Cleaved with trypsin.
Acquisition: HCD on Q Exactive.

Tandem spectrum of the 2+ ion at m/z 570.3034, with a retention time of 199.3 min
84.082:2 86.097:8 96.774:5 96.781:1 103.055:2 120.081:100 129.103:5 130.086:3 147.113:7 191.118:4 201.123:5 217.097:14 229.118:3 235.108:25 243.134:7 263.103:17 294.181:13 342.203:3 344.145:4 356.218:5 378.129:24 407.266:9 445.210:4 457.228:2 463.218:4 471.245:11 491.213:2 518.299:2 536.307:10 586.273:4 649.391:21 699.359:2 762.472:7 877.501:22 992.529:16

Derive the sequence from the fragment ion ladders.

The precursor ion (m/z 570.3034, charge 2+) has a neutral mass of 1138.592 Da.

The y-ion series, read from the C-terminus, with a start of 19.018 (water plus a proton):
y1 147.113: +128.095 = K
y2 294.181: +147.068 = F
y3 407.266: +113.085 = L/I
y4 536.307: +129.041 = E
y5 649.391: +113.084 = L/I
y6 762.472: +113.081 = L/I
y7 877.501: +115.029 = D
y8 992.529: +115.028 = D
MH+ minus the last y ion: 147.07 = F

b ions, from the N-terminus, starting at a proton (1.007):
b2 263.103: +262.096 = a gap that fits D + F, or M + M (order open)
b3 378.129: +115.026 = D
b4 491.213: +113.084 = L/I

It matches FDDIIEIFK, which is 1138.591 Da by calculation. These steps cannot tell L from I.

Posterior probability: 99%
Peak labels: F immonium (120.081) | a2 (235.108) | b3 (378.129) | y7 (877.501) | y5 (649.391) | b2 (263.103) | y8 (992.529) | y2 (294.181) | internal DIIE (471.245) | y4 (536.307) | y3 (407.266) | L/I immonium (86.097) | y1 (147.113) | internal IE (243.134) | y6 (762.472) | internal IIE (356.218) | y1-H2O (129.103) | internal DI-CO (201.123) | a4 (463.218) | internal DDI (344.145) | internal DII (342.203) | internal DI (229.118) | y1-NH3 (130.086) | internal DDII (457.228) | K-NH3 immonium (84.082) | b4 (491.213) | y4-H2O (518.299)